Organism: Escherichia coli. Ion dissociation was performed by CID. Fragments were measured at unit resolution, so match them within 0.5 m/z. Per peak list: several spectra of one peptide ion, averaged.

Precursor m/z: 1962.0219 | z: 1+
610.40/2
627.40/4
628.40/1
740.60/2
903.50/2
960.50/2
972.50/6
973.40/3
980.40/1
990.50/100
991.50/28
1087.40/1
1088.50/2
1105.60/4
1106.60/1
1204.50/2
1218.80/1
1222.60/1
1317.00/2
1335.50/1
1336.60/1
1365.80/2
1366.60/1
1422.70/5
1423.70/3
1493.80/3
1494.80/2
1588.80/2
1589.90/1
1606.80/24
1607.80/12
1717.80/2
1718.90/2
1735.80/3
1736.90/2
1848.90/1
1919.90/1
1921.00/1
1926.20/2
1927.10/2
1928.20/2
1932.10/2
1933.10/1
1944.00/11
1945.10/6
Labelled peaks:
y7	903.50
y8	990.50
y8 isotope	991.50
y9	1105.60
y9 isotope	1106.60
y12	1422.70
y12 isotope	1423.70
y13	1493.80
y13 isotope	1494.80
y14	1606.80
y14 isotope	1607.80
y15	1735.80
y15 isotope	1736.90
prec-18	1944.00
Plausible peptides: {"ILELAGFLDSYIPEPER": "very high, 99%"}
PTMs: none | Calculated mass: 1961.0146 Da | Intensity explained: 77% | Bonds covered: 7 of 16 | Order taken from the database: G6-L8, Y11-R17